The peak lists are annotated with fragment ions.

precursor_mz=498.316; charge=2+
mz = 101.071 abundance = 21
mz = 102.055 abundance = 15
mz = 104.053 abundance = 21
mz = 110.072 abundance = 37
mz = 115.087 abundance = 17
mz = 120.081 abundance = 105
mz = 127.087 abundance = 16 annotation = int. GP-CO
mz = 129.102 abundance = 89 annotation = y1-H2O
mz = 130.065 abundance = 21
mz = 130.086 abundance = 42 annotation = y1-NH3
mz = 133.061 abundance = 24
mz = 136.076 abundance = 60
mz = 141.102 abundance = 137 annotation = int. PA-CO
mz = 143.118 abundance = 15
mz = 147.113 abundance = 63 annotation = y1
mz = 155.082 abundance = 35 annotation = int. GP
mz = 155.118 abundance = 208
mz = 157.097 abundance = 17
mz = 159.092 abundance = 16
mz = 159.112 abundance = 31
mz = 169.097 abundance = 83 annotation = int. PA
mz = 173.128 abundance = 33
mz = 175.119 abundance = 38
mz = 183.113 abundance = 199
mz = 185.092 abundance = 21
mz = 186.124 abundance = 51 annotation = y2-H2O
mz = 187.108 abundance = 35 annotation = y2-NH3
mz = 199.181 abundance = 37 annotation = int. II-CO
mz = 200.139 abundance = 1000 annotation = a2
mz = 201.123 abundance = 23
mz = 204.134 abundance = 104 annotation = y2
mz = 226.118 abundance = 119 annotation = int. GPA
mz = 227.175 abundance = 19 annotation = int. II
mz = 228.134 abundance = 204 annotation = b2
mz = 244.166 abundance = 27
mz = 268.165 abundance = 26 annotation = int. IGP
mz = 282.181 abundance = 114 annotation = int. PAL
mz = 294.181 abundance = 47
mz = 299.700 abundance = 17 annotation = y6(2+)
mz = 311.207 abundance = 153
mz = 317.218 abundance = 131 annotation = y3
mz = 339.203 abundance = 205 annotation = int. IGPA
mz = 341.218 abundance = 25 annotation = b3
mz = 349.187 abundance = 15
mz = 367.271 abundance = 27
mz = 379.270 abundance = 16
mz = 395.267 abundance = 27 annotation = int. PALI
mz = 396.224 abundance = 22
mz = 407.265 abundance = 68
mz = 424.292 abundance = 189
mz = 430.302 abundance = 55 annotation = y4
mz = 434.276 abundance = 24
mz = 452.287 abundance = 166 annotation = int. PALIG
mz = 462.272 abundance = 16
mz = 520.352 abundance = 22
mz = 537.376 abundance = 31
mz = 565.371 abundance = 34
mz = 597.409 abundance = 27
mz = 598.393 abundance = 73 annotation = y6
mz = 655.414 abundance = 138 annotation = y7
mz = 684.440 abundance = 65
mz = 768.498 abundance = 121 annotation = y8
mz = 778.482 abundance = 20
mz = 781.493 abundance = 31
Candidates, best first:
* NIIGPALIGK: 0.99
Calculated mass: 994.6175 Da | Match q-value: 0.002 | Neutral mass: 994.617 Da | Cleavage: one end was not made by the enzyme

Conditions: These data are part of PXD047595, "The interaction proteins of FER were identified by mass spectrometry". The sample material stems from Arabidopsis thaliana. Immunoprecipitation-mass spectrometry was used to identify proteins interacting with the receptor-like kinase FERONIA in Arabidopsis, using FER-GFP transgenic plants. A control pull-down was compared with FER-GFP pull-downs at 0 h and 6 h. The proteins underwent trypsin digestion. MS instrument: Q Exactive Plus | fragmentation: HCD.